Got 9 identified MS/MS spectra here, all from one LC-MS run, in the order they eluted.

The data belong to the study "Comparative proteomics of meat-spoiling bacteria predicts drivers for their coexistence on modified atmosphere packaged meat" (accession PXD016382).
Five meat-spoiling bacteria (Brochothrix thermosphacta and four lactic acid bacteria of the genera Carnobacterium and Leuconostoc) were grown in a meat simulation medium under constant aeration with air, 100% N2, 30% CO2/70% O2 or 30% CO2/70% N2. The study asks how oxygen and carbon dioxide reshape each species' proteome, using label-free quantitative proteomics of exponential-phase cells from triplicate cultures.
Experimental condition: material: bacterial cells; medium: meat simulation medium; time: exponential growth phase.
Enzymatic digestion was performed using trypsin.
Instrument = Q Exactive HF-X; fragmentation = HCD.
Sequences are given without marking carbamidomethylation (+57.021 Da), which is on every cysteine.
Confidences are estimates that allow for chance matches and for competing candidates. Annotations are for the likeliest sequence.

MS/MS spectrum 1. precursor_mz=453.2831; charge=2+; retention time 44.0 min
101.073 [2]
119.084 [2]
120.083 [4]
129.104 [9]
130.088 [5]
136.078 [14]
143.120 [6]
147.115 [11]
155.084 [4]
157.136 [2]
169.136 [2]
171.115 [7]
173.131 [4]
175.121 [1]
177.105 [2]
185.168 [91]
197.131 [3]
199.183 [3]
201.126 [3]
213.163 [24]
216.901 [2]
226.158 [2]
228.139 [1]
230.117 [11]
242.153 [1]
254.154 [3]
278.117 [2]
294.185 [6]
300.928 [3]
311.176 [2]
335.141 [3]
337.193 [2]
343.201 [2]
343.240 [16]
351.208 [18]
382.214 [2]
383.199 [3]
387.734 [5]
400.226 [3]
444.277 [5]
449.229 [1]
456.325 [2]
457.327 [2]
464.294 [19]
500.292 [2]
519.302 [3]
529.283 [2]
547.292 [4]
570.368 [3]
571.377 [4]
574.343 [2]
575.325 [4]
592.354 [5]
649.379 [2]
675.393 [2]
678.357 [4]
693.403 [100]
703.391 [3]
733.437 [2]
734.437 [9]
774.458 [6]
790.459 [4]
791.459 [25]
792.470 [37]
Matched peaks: 147.115 -> y1 +K | 294.185 -> y2 +F | 351.208 -> y3 +G | 464.294 -> y4 +L | 592.354 -> y5 +Q | 693.403 -> y6 +T | 792.470 -> y7 +V | 213.163 -> b2 +IV | 129.104 -> y1-18 | 130.088 -> y1-17 | 575.325 -> y5-17 | 675.393 -> y6-18 | 774.458 -> y7-18 | 387.734 -> y7-18^2+ | 185.168 -> a2 | 444.277 -> precursor-18^2+ | 143.120 -> int. LG-28 | 171.115 -> int. LG | 173.131 -> int. VT-28 | 201.126 -> int. VT | 230.117 -> int. TQ | 242.153 -> int. QL | 343.201 -> int. TQL | 400.226 -> int. TQLG | 101.073 -> imm Q | 120.083 -> imm F
Sequences that fit:
  IVTQLGFK | 99%
Cleavages seen: 7 of 7; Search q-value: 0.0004; Taxon: Brochothrix thermosphacta

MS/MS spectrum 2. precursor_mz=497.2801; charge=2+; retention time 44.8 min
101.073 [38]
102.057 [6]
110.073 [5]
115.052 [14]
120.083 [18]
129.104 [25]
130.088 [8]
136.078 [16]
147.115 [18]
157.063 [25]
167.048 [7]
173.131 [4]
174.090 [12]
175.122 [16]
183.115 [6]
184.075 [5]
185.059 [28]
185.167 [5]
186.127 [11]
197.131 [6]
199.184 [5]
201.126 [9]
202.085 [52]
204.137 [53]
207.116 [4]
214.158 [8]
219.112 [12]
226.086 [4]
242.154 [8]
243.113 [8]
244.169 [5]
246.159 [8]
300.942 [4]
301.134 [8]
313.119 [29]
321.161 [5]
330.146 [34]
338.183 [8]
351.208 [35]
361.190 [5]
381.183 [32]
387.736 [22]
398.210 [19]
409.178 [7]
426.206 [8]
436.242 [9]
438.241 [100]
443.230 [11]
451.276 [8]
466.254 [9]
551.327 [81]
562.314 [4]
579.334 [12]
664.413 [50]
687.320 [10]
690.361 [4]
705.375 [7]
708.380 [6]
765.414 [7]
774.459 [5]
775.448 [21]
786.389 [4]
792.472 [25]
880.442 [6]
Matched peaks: 147.115 -> y1 +K | 204.137 -> y2 +G | 351.208 -> y3 +F | 438.241 -> y4 +S | 551.327 -> y5 +I | 664.413 -> y6 +L | 792.472 -> y7 +Q | 202.085 -> b2 +SN | 330.146 -> b3 +Q | 443.230 -> b4 +L | 129.104 -> y1-18 | 130.088 -> y1-17 | 186.127 -> y2-18 | 774.459 -> y7-18 | 775.448 -> y7-17 | 387.736 -> y7-18^2+ | 184.075 -> b2-18 | 185.059 -> b2-17 | 313.119 -> b3-17 | 426.206 -> b4-17 | 174.090 -> a2 | 173.131 -> int. IS-28 | 183.115 -> int. IS-18 | 201.126 -> int. IS | 214.158 -> int. QL-28 | 242.154 -> int. QL | 243.113 -> int. NQ | 101.073 -> imm Q | 120.083 -> imm F
Sequences that fit:
  SNQLISFGK | 99%
Cleavages seen: 7 of 8; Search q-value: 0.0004; Taxon: Brochothrix thermosphacta

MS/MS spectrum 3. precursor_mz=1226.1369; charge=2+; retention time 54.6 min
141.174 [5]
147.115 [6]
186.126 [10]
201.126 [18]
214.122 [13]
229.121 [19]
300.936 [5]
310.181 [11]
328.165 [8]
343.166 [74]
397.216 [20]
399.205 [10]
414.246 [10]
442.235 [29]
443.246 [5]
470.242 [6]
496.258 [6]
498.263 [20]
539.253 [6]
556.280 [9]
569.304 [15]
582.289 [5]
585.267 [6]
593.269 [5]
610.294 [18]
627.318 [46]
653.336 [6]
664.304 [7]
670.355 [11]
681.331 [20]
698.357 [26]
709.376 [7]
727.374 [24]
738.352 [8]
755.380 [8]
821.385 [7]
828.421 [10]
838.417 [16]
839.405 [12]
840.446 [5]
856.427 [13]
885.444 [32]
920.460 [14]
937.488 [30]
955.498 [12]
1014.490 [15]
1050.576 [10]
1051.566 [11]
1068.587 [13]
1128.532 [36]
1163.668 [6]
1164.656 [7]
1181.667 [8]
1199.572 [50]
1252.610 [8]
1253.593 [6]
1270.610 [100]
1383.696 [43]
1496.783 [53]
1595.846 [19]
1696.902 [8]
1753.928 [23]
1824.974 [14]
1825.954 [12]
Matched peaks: 147.115 -> y1 +K | 310.181 -> y2 +Y | 397.216 -> y3 +S | 498.263 -> y4 +T | 569.304 -> y5 +A | 670.355 -> y6 +T | 727.374 -> y7 +G | 828.421 -> y8 +T | 885.444 -> y9 +G | 1014.490 -> y10 +E | 1128.532 -> y11 +N | 1199.572 -> y12 +A | 1270.610 -> y13 +A | 1383.696 -> y14 +I | 1496.783 -> y15 +L | 1595.846 -> y16 +V | 1696.902 -> y17 +T | 1753.928 -> y18 +G | 1824.974 -> y19 +A | 229.121 -> b2 +DI | 343.166 -> b3 +N | 442.235 -> b4 +V | 556.280 -> b5 +N | 627.318 -> b6 +A | 698.357 -> b7 +A | 755.380 -> b8 +G | 856.427 -> b9 +T | 955.498 -> b10 +V | 1068.587 -> b11 +L | 1181.667 -> b12 +I | 1252.610 -> y13-18 | 1253.593 -> y13-17 | 840.446 -> y17-17^2+ | 539.253 -> b5-17 | 610.294 -> b6-17 | 681.331 -> b7-17 | 738.352 -> b8-17 | 838.417 -> b9-18 | 839.405 -> b9-17 | 937.488 -> b10-18 | 1050.576 -> b11-18 | 1051.566 -> b11-17 | 1163.668 -> b12-18 | 201.126 -> a2 | 186.126 -> int. NV-28 | 214.122 -> int. NV | 328.165 -> int. NVN | 399.205 -> int. NVNA
Sequences that fit:
  DINVNAAGTVLIAANEGTGTATSYK | 99%
Cleavages seen: 23 of 24; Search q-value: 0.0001; Taxon: Brochothrix thermosphacta

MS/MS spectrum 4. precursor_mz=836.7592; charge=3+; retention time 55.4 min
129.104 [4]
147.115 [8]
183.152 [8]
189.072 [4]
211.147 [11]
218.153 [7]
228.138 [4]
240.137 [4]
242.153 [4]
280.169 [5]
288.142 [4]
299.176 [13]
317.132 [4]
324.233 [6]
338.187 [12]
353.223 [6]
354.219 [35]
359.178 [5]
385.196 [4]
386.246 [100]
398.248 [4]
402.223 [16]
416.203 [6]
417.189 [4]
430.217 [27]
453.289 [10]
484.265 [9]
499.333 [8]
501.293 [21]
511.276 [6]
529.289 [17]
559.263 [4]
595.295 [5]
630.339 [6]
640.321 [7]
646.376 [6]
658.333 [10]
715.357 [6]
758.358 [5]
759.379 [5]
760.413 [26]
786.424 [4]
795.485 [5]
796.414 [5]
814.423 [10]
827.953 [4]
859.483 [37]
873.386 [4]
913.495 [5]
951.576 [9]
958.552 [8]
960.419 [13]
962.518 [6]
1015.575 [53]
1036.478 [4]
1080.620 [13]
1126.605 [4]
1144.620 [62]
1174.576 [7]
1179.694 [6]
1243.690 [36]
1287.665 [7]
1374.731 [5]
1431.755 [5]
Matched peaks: 338.187 -> y2 +YR | 595.295 -> y5 +AAD | 758.358 -> y6 +Y | 873.386 -> y7 +D | 960.419 -> y8 +S | 1036.478 -> y19^2+ | 211.147 -> b2 +IP | 324.233 -> b3 +I | 183.152 -> a2
Sequences that fit:
  IPIISAVGHETDTTLSDYAADYR | 90%
Cleavages seen: 8 of 22; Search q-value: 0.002; Taxon: Brochothrix thermosphacta
Another precursor seems to contribute: AGLGMVEGVVNM[+15.9949]IPAAK (2+), giving 147.115 -> y1 | 218.153 -> y2 | 242.153 -> b3 | 299.176 -> b4 | 386.246 -> y4 | 430.217 -> b5 | 499.333 -> y5 | 529.289 -> b6 | 658.333 -> b7 | 715.357 -> b8 | 760.413 -> y7 | 814.423 -> b9 | 859.483 -> y8 | 913.495 -> b10 | 958.552 -> y9 | 1015.575 -> y10 | 1144.620 -> y11 | 1174.576 -> b12 | 1243.690 -> y12 | 1287.665 -> b13 | 1374.731 -> y13 | 1431.755 -> y14

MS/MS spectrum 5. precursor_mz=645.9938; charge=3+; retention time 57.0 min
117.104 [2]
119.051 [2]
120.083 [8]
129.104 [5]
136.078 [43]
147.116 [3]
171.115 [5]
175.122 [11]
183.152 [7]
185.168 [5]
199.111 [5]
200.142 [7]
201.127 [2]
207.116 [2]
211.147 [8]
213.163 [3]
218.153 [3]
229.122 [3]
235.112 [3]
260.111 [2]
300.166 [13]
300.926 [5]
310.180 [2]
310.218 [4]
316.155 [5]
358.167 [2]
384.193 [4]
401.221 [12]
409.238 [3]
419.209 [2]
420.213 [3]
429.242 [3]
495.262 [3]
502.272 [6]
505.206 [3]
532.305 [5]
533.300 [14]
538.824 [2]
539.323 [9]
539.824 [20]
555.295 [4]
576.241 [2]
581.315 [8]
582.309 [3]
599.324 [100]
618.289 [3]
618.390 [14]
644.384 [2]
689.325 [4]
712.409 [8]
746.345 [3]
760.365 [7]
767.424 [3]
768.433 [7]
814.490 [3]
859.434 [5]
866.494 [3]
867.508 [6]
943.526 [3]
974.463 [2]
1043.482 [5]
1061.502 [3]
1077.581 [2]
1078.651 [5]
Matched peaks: 175.122 -> y1 +R | 401.221 -> y3 +PE | 502.272 -> y4 +T | 599.324 -> y5 +P | 300.166 -> y5^2+ | 712.409 -> y6 +I | 229.122 -> b2 +ID | 358.167 -> b3 +E | 618.289 -> b5 +LM[+15.9949] | 689.325 -> b6 +A | 760.365 -> b7 +A | 859.434 -> b8 +V | 974.463 -> b9 +D | 1061.502 -> b10 +S | 384.193 -> y3-17 | 581.315 -> y5-18 | 1043.482 -> b10-18 | 201.127 -> a2 | 171.115 -> int. AV | 183.152 -> int. IP-28 | 199.111 -> int. PT | 211.147 -> int. IP | 505.206 -> int. DELM[+15.9949] | 136.078 -> imm Y
Sequences that fit:
  IDELM[+15.9949]AAVDSYIPTPER | 99%
Cleavages seen: 13 of 16; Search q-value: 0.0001; Taxon: Brochothrix thermosphacta

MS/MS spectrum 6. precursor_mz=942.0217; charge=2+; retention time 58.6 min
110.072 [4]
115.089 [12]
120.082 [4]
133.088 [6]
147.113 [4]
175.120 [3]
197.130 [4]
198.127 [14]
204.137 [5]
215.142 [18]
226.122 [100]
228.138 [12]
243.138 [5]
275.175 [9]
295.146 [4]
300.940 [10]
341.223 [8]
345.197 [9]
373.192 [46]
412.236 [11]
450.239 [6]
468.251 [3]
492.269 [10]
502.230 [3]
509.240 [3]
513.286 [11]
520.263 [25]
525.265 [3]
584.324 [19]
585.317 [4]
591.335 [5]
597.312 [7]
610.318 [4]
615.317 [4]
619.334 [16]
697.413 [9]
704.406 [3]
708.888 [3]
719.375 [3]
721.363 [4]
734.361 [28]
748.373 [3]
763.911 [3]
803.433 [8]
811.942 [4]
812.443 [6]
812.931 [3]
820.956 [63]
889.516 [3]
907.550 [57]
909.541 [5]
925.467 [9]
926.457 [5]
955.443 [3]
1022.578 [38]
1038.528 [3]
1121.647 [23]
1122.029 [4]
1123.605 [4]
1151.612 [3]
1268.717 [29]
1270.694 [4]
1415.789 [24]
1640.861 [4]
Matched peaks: 147.113 -> y1 +K | 204.137 -> y2 +G | 275.175 -> y3 +A | 412.236 -> y4 +H | 513.286 -> y5 +T | 584.324 -> y6 +A | 697.413 -> y7 +I | 907.550 -> y9 +PI | 1022.578 -> y10 +D | 1121.647 -> y11 +V | 1268.717 -> y12 +F | 1415.789 -> y13 +F | 820.956 -> y15^2+ +PQ | 243.138 -> b2 +EI | 468.251 -> b4 +PQ | 615.317 -> b5 +F | 763.911 -> y14-17^2+ | 811.942 -> y15-18^2+ | 812.443 -> y15-17^2+ | 450.239 -> b4-18 | 597.312 -> b5-18 | 215.142 -> a2 | 198.127 -> int. PQ-28 | 226.122 -> int. PQ | 373.192 -> int. PQF | 520.263 -> int. PQFF | 619.334 -> int. PQFFV | 734.361 -> int. PQFFVD | 110.072 -> imm H | 120.082 -> imm F
Sequences that fit:
  EIPQFFVDPIIATHAGK | 99%
Cleavages seen: 13 of 16; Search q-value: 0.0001

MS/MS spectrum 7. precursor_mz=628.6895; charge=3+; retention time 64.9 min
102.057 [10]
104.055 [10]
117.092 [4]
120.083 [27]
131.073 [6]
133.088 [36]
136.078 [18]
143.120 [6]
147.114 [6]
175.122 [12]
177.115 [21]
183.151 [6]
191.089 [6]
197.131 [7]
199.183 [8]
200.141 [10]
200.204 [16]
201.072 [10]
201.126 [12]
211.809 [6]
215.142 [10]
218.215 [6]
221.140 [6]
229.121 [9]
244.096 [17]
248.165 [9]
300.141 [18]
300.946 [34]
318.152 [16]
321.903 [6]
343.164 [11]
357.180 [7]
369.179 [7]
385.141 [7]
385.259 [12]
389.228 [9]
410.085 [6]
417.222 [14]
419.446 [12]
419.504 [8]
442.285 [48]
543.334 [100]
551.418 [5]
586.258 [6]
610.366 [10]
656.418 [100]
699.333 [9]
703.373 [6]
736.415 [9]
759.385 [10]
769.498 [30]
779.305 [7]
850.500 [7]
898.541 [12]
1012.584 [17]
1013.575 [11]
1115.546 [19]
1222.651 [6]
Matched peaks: 175.122 -> y1 +R | 385.259 -> y3 +PL | 442.285 -> y4 +G | 543.334 -> y5 +T | 656.418 -> y6 +I | 769.498 -> y7 +I | 898.541 -> y8 +E | 1012.584 -> y9 +N | 318.152 -> b3 +MSV | 417.222 -> b4 +V | 759.385 -> b7 +IND | 1115.546 -> b10 +LNE | 201.072 -> b2-18 | 300.141 -> b3-18 | 191.089 -> a2 | 389.228 -> a4 | 197.131 -> int. IT-18 | 201.126 -> int. DL-28 | 215.142 -> int. IT | 229.121 -> int. DL | 244.096 -> int. NE | 343.164 -> int. IND | 357.180 -> int. LNE | 102.057 -> imm E | 104.055 -> imm M
Sequences that fit:
  MSVVINDLNEIITGPLR | 99%
Cleavages seen: 11 of 16; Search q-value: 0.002; Taxon: Brochothrix thermosphacta

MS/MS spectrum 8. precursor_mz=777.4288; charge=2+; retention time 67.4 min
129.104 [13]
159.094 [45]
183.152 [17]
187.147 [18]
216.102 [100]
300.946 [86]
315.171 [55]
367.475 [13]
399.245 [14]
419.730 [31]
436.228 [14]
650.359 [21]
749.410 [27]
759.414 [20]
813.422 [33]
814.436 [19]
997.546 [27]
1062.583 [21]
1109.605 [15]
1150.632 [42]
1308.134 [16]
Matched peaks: 436.228 -> y4 | 650.359 -> y6 +TL | 813.422 -> y7 +Y | 997.546 -> y9 +AI | 216.102 -> b2 +TN | 315.171 -> b3 +V | 129.104 -> y1-18
Sequences that fit:
  TNVLEAIYTLAM[+15.9949]AK | 90%
Cleavages seen: 6 of 13; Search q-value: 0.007; Taxon: Brochothrix thermosphacta

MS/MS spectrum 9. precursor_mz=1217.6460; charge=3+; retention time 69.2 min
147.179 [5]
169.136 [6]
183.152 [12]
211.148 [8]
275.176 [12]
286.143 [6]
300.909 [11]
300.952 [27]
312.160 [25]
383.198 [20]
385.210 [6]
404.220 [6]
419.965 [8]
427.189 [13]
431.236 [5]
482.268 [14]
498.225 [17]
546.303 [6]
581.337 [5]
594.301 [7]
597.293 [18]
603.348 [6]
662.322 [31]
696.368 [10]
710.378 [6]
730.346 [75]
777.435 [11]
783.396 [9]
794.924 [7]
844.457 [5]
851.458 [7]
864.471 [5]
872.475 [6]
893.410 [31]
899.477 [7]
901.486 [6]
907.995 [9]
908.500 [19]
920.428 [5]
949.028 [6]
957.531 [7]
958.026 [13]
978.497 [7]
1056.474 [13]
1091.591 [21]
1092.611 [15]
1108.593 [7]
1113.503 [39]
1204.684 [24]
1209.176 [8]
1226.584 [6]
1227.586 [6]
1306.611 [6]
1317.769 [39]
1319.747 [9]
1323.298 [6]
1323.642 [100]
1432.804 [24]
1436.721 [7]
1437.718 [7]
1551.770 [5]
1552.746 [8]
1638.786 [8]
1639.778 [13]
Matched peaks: 275.176 -> y3 +GAK | 404.220 -> y4 +E | 730.346 -> y7 +PND | 893.410 -> y8 +Y | 1056.474 -> y9 +Y | 1113.503 -> y10 +G | 1226.584 -> y11 +I | 1323.642 -> y12 +P | 662.322 -> y12^2+ | 1436.721 -> y13 +L | 1551.770 -> y14 +D | 1638.786 -> y15 +S | 777.435 -> b7 | 864.471 -> b8 +S | 1091.591 -> b10 +NL | 546.303 -> b10^2+ | 1204.684 -> b11 +L | 1317.769 -> b12 +I | 1432.804 -> b13 +D | 872.475 -> b16^2+ +PVD | 907.995 -> b17^2+ +A | 957.531 -> b18^2+ +V | 1306.611 -> y12-17 | 899.477 -> b17-17^2+ | 949.028 -> b18-17^2+ | 183.152 -> int. LP-28 | 211.148 -> int. LP | 286.143 -> int. DGL | 312.160 -> int. DPV | 383.198 -> int. PVDA | 385.210 -> int. VDAV | 427.189 -> int. DPVD | 431.236 -> int. PIGY | 482.268 -> int. PVDAV | 581.337 -> int. PVDAVV | 594.301 -> int. PIGYY | 908.500 -> b17^2+ isotope | 958.026 -> b18^2+ isotope | 1227.586 -> y11 isotope | 1437.718 -> y13 isotope | 1639.778 -> y15 isotope
Sequences that fit:
  LIHQDGLSNLLIDPVDAVVSDLPIGYYPNDEGAK | 99%
Cleavages seen: 20 of 33; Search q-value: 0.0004; Taxon: Brochothrix thermosphacta